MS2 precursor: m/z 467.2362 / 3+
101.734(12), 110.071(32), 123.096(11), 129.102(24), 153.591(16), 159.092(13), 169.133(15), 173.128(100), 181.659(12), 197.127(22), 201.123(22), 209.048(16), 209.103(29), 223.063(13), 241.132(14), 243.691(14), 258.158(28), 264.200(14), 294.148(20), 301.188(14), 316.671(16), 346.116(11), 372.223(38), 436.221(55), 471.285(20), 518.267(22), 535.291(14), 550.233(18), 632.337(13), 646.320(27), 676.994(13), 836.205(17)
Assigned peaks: 173.128 [a2], 436.221 [y4], 372.223 [y4-CH4SO], 110.071 [immonium H], 209.103 [AH internal], 129.102 [y1-H2O], 197.127 [PV internal], 201.123 [b2], 518.267 [b11 2+], 294.148 [y2], 316.671 [y6 2+], 169.133 [PV-CO internal], 301.188 [y3-CH4SO], 535.291 [y5], 632.337 [y6]
Candidates:
1) SIAHTGNSPVAAM[Oxidation]K (90%)
Modified residues: oxidation on M13
Matched intensity: 62%
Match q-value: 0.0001
Protein match: GMP synthase [glutamine-hydrolyzing] (guaA, A0A0K2GB03)
Position in protein: 148-161
Neutral mass: 1398.687 Da
Residues whose order the peaks leave open: S1-I2, A3-S8, M13-K14

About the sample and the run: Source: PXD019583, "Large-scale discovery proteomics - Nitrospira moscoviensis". Species of origin: Nitrospira moscoviensis. Sample conditions: run type: fraction series; strain: M-1; genome: NZ_CP011801.1; material: cells; medium: NOB mineral salts medium with nitrite; setting: membrane bioreactor, steady state; extract: soluble protein fraction, high pH reversed-phase fractionated; fraction: high pH fraction 4. Enzyme: trypsin. The spectra were recorded on Q Exactive.